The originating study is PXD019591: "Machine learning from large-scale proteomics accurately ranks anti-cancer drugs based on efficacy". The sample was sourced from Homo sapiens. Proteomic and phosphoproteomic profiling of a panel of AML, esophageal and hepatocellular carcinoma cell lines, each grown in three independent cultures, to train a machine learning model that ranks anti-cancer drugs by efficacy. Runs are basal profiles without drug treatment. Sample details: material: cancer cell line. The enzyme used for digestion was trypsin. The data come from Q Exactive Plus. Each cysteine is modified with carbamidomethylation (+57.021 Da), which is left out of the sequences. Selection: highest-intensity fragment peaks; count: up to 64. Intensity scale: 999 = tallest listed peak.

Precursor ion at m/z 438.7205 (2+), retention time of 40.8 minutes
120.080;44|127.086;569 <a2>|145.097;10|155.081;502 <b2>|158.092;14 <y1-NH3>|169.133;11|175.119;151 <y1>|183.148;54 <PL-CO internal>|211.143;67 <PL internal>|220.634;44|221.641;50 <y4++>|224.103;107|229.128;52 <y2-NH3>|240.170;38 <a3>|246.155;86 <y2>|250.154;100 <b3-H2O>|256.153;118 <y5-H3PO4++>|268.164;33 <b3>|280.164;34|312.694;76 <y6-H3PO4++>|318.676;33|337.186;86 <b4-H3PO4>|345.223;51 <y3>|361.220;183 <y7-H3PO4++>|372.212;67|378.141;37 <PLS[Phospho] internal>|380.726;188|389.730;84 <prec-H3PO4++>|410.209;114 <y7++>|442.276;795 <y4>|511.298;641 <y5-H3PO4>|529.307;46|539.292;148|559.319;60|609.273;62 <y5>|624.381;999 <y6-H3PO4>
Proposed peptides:
- GPLS[Phospho]PVAR | very strong, 99%
Chemical formula: C35H62N11O13P
Monoisotopic mass: 875.4266 Da
Mass error: -0.2 ppm
Explained intensity: 86%
Bond coverage: 7 of 7
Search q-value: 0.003
Taxon: Homo sapiens